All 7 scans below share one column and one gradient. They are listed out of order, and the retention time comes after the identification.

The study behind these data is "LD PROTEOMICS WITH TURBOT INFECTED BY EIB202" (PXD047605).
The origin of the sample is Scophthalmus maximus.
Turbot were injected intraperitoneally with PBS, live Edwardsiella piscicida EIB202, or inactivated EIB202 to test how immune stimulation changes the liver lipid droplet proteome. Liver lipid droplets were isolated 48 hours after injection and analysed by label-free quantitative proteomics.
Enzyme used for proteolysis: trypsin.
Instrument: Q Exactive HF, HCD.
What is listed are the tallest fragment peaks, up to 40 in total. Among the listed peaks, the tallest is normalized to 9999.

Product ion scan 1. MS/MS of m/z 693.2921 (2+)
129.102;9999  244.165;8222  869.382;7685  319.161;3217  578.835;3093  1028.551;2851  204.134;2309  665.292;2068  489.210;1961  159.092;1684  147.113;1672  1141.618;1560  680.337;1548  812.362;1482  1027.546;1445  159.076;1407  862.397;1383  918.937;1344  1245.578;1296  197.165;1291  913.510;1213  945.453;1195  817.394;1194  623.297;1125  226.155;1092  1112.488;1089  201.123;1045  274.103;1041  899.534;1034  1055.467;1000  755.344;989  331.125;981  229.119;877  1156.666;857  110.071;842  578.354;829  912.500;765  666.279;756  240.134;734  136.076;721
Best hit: TGDGWGFSC[Carbamidomethyl]VN[Deamidated]GK
Match probability: 0.99
Assigned peaks:
129.102 → y(1)-H2O
147.113 → y(1)
159.076 → b(2)
159.092 → imm. W
204.134 → y(2)
274.103 → b(3)
319.161 → y(3)
331.125 → b(4)
665.292 → y(6)
812.362 → y(7)
869.382 → y(8)
1055.467 → y(9)
1112.488 → y(10)
Eluted at 31.0 min

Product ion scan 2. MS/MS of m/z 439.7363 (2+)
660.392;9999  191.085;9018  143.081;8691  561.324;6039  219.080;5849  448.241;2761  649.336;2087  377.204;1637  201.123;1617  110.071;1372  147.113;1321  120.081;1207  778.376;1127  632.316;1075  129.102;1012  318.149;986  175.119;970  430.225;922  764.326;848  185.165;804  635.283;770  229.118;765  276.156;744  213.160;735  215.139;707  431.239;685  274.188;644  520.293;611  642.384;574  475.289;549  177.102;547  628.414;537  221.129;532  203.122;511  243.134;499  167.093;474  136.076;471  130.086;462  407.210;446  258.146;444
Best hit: SMVLATEK
Match probability: 0.99
Assigned peaks:
129.102 → y(1)-H2O
130.086 → y(1)-NH3
147.113 → y(1)
185.165 → int VL-CO
191.085 → a(2)
213.160 → int VL
219.080 → b(2)
258.146 → y(2)-H2O
276.156 → y(2)
318.149 → b(3)
377.204 → y(3)
448.241 → y(4)
561.324 → y(5)
642.384 → y(6)-H2O
660.392 → y(6)
Eluted at 12.7 min

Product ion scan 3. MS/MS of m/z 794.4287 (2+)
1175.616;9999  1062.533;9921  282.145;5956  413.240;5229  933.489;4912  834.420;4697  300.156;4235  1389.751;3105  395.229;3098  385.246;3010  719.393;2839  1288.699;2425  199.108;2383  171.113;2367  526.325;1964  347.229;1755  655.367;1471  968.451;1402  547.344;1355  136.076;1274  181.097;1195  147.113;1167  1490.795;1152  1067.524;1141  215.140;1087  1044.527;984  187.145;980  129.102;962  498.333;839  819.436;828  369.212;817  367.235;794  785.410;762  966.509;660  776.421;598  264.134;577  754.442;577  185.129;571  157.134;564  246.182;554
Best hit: PTTIIEVDGDTVTVK
Match probability: 0.99
Assigned peaks:
129.102 → y(1)-H2O
147.113 → y(1)
171.113 → a(2)
181.097 → b(2)-H2O
187.145 → int TI-CO
199.108 → b(2)
215.140 → int TI
246.182 → y(2)
282.145 → b(3)-H2O
300.156 → b(3)
347.229 → y(3)
385.246 → a(4)
395.229 → b(4)-H2O
413.240 → b(4)
498.333 → a(5)
526.325 → b(5)
547.344 → y(5)
655.367 → b(6)
719.393 → y(7)
754.442 → b(7)
834.420 → y(8)
933.489 → y(9)
1044.527 → y(10)-H2O
1062.533 → y(10)
1175.616 → y(11)
1288.699 → y(12)
1389.751 → y(13)
1490.795 → y(14)
Eluted at 44.9 min

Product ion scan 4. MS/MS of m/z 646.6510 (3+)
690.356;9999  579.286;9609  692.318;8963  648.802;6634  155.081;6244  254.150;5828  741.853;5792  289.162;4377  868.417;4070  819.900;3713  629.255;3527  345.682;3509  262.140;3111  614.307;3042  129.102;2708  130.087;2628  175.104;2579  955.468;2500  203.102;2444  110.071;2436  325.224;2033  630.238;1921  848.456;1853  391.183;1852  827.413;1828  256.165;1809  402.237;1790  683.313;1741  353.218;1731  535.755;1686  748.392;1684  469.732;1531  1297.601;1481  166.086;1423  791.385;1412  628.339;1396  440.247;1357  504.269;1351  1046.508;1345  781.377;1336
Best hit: TTPGVVSPEN[Deamidated]QHPPYTGR
Match probability: 0.95
Assigned peaks:
110.071 → imm. H
155.081 → int PG
175.104 → a(2)
203.102 → b(2)
254.150 → int PGV
256.165 → int GVV
345.682 → y(6)++
353.218 → int PGVV
440.247 → int PGVVS
469.732 → y(8)-NH3++
535.755 → y(9)++
579.286 → y(16)+++
648.802 → y(11)++
683.313 → y(12)-H2O++
690.356 → y(6)
692.318 → y(12)++
741.853 → y(13)++
791.385 → y(14)++
819.900 → y(15)++
827.413 → y(7)
868.417 → y(16)++
955.468 → y(8)
Eluted at 17.4 min

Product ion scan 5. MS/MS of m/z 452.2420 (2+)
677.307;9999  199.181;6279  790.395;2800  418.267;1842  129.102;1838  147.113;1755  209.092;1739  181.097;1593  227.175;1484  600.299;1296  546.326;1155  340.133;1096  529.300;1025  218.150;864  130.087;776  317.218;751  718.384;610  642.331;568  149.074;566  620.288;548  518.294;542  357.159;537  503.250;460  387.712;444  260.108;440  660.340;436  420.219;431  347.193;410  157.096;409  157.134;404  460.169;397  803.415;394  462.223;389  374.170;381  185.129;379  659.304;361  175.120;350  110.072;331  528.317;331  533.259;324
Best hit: LLGSADEAK
Match probability: 0.99
Assigned peaks:
129.102 → y(1)-H2O
130.087 → y(1)-NH3
147.113 → y(1)
199.181 → a(2)
218.150 → y(2)
227.175 → b(2)
347.193 → y(3)
462.223 → y(4)
533.259 → y(5)
620.288 → y(6)
659.304 → y(7)-H2O
677.307 → y(7)
790.395 → y(8)
Eluted at 8.4 min

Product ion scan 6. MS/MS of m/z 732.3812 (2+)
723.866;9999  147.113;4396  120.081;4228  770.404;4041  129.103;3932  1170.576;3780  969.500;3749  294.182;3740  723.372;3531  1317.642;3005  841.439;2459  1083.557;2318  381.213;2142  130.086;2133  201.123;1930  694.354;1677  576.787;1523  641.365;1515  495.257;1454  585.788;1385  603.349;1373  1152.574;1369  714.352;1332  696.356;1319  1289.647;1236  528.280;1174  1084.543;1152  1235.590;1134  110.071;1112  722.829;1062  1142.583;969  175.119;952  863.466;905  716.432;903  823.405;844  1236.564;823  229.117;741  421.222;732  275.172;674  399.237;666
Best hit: RLEEIEAQNSFK
Match probability: 0.99
Assigned peaks:
120.081 → imm. F
129.103 → y(1)-H2O
130.086 → y(1)-NH3
147.113 → y(1)
294.182 → y(2)
381.213 → y(3)
399.237 → b(3)
421.222 → b(7)++
495.257 → y(4)
528.280 → b(4)
576.787 → b(10)-H2O++
585.788 → b(10)++
641.365 → b(5)
694.354 → y(6)
723.372 → p-H2O++
723.866 → p-NH3++
770.404 → b(6)
823.405 → y(7)
841.439 → b(7)
969.500 → b(8)
1083.557 → b(9)
1142.583 → a(10)
1152.574 → b(10)-H2O
1170.576 → b(10)
1289.647 → y(11)-H2O
1317.642 → b(11)
Eluted at 16.6 min

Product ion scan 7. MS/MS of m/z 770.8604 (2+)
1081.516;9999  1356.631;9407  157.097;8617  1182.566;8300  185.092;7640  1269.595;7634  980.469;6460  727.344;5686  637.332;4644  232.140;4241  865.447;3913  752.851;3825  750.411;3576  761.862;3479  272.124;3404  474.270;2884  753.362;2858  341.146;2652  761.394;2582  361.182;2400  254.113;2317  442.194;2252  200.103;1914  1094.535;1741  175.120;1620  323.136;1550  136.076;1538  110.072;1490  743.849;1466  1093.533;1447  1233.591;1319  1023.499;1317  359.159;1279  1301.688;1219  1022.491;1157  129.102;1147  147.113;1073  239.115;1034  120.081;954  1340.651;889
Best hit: SPSSTTDDLYLEGR
Match probability: 0.99
Assigned peaks:
136.076 → imm. Y
157.097 → a(2)
175.120 → y(1)
185.092 → b(2)
232.140 → y(2)
254.113 → b(3)-H2O
272.124 → b(3)
341.146 → b(4)-H2O
359.159 → b(4)
361.182 → y(3)
442.194 → b(5)-H2O
474.270 → y(4)
637.332 → y(5)
727.344 → y(13)++
750.411 → y(6)
761.862 → p-H2O++
865.447 → y(7)
980.469 → y(8)
1081.516 → y(9)
1182.566 → y(10)
1269.595 → y(11)
1356.631 → y(12)
Eluted at 23.8 min